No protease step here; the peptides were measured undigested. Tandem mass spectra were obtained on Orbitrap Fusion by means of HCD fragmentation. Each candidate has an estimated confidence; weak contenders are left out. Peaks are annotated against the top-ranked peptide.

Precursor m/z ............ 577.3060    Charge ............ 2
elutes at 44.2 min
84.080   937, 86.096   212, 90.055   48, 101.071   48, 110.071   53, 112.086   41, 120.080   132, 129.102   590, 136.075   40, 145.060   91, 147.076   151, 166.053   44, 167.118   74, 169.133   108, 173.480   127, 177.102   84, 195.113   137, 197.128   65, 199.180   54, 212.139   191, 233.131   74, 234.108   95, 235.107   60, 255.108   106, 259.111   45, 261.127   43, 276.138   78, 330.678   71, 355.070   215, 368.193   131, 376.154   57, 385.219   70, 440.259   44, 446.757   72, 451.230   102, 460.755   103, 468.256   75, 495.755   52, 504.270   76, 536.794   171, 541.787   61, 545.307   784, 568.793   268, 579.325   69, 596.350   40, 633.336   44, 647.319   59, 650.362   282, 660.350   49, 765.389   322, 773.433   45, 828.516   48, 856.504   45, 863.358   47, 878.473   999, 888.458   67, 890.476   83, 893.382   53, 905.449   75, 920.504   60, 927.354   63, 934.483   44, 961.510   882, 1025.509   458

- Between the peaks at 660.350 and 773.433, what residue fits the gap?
  The difference is 113.083, which corresponds to leucine or isoleucine (L/I), residue mass 113.084.

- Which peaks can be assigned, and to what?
  84.080 imm K-NH3, 86.096 imm L/I, 90.055 y1, 112.086 imm R-NH3, 120.080 imm F, 147.076 y2, 212.139 b2-CH4SO, 234.108 y3, 259.111 b2-NH3, 276.138 b2, 330.678 b5(2+), 376.154 internal M(ox)ID, 385.219 internal IDR, 460.755 b7(2+), 495.755 b8-NH3(2+), 504.270 b8(2+), 545.307 precursor-CH4SO(2+), 568.793 precursor-NH3(2+), 596.350 b5-CH4SO, 633.336 y6-NH3, 650.362 y6, 660.350 b5, 765.389 y7, 773.433 b6, 856.504 b7-CH4SO, 878.473 y8, 920.504 b7, 961.510 y9-CH4SO, 1025.509 y9

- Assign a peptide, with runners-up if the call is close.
  KM(ox)IDRIFSGA [99%]

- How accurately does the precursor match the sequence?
  The m/z calculates to 577.3053, so the error is +1.1 ppm.

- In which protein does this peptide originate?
  Serine/threonine-protein phosphatase 2A regulatory subunit B'' subunit beta (PPP2R3B, Q9Y5P8), residues 350 to 359.

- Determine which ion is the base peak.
  The signal at m/z 878.473 corresponds to y8, namely the last 8 residues (IDRIFSGA), charge 1+.